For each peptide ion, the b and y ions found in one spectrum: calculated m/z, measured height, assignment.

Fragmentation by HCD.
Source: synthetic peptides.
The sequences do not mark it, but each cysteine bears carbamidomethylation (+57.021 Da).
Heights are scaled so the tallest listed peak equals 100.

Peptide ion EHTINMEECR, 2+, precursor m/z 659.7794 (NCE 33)
175.119 24 y1
267.109 81 b2
335.150 52 y2
368.156 19 b3
464.192 11 y3
593.235 11 y4
595.258 9 y9++
724.275 20 y5
838.318 71 y6
951.402 61 y7
1052.450 100 y8

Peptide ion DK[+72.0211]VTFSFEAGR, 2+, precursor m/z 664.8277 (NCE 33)
175.119 56 y1
232.140 7 y2
303.178 18 y3
316.150 100 b2
407.198 6 y7++
415.219 22 b3
432.220 5 y4
516.266 5 b4
579.289 12 y5
666.321 34 y6
813.389 26 y7
897.435 6 b7
914.437 55 y8
1013.505 33 y9

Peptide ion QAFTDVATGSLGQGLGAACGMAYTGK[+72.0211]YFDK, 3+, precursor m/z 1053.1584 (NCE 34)
147.113 28 y1
200.103 27 b2
262.140 42 y2
347.171 22 b3
409.208 53 y3
448.219 5 b4
563.246 15 b5
572.271 80 y4
662.314 28 b6
733.352 23 b7
772.388 22 y5
827.866 5 y14++
829.409 78 y6
834.399 15 b8
891.421 9 b9
930.457 100 y7
978.453 16 b10
1091.537 10 b11
1093.520 93 y8
1148.558 5 b12
1164.557 84 y9
1276.617 11 b13
1295.598 21 y10
1333.638 15 b14
1352.619 65 y11
1711.745 7 y15

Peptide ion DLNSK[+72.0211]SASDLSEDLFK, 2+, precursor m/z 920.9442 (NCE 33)
147.113 18 y1
229.118 39 b2
294.181 22 y2
343.161 21 b3
407.265 15 y3
430.193 13 b4
522.292 18 y4
630.309 4 b5
651.335 6 y5
738.367 28 y6
851.451 23 y7
966.478 20 y8
1053.510 42 y9
1124.547 43 y10
1211.579 100 y11
1411.695 20 y12
1498.727 18 y13
1612.770 3 y14

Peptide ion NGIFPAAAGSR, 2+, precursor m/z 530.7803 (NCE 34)
172.072 1 b2
175.119 8 y1
262.151 1 y2
315.172 17 y7++
319.172 2 y3
388.706 5 y8++
390.210 4 y4
461.247 9 y5
532.284 12 y6
629.337 100 y7
776.405 28 y8
889.489 1 y9

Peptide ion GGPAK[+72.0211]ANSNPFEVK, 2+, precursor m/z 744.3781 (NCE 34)
147.113 48 y1
212.103 63 b3
246.181 22 y2
283.140 41 b4
375.224 9 y3
483.256 18 b5
522.292 7 y4
554.293 11 b6
619.345 68 y5
687.357 19 y12++
733.388 10 y6
755.368 9 b8
820.420 13 y7
934.463 48 y8
1005.500 100 y9
1205.616 41 y10
1276.653 15 y11

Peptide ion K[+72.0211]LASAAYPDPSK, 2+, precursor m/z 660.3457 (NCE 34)
147.113 11 y1
234.145 8 y2
314.207 26 b2
331.198 100 y3
385.245 42 b3
446.225 3 y4
472.277 3 b4
543.277 93 y5
614.351 3 b6
706.341 24 y6
777.378 21 y7
848.415 17 y8
935.447 35 y9
989.494 3 b9
1006.484 88 y10
1119.568 16 y11
1173.579 1 b11